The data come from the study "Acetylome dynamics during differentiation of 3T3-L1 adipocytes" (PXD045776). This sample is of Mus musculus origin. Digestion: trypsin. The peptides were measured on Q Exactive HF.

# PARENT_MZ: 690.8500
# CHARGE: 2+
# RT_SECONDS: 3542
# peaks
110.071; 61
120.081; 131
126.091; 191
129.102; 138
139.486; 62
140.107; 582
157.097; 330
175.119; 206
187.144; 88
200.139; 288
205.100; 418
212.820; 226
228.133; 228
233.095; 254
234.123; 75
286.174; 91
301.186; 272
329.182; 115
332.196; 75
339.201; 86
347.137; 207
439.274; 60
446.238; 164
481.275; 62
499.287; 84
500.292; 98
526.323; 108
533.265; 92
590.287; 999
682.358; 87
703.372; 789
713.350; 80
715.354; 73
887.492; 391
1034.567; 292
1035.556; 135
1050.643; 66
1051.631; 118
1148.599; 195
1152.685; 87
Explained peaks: 175.119 -> y1+ | 533.265 -> y5+ | 590.287 -> y6+ | 703.372 -> y7+ | 887.492 -> y8+ | 1034.567 -> y9+ | 1148.599 -> y10+ | 233.095 -> b2+ | 347.137 -> b3+ | 205.100 -> a2+ | 228.133 -> internal IGG | 332.196 -> internal FK(+56.03) | 446.238 -> internal NFK(+56.03) | 120.081 -> imm F
Call: TMNFK(+56.03)IGGATER
Probability: 0.90
Competing matches: none in contention
PTMs: propionylation on K5 | Monoisotopic mass: 1379.6867 Da | Cleavages seen: 7 of 11 | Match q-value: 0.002 | Observed mass: 1379.685 Da | Order taken from the database: T1-M2, G8-E11